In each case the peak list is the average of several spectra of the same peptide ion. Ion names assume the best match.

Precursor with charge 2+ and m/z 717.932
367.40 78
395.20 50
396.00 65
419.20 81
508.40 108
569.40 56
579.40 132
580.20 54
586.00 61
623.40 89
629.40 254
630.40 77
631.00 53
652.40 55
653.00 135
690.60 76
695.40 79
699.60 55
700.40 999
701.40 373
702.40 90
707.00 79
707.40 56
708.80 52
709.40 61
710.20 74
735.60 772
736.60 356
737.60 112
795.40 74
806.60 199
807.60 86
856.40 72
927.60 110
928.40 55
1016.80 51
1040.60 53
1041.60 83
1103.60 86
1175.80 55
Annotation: 419.20 y4, 629.40 y6, 700.40 y7, 856.40 y9, 927.60 y10, 1040.60 y11, 395.20 b4, 508.40 b5, 579.40 b6, 735.60 b8, 806.60 b9, 1016.80 b11, 1103.60 b12, 367.40 a4, 630.40 y6 isotope, 701.40 y7 isotope, 736.60 b8 isotope, 807.60 b9 isotope, 928.40 y10 isotope
Putative peptide: LIPALAGVAPLSAEL
How sure: 0.99
Modifications: none; Molecular formula: C67H115N15O19; Matched intensity: 73%; Cleavages seen: 7 of 14

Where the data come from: Species: Danio rerio. Frag. method: CID. Fragments were measured at unit resolution, so match them within 0.5 m/z.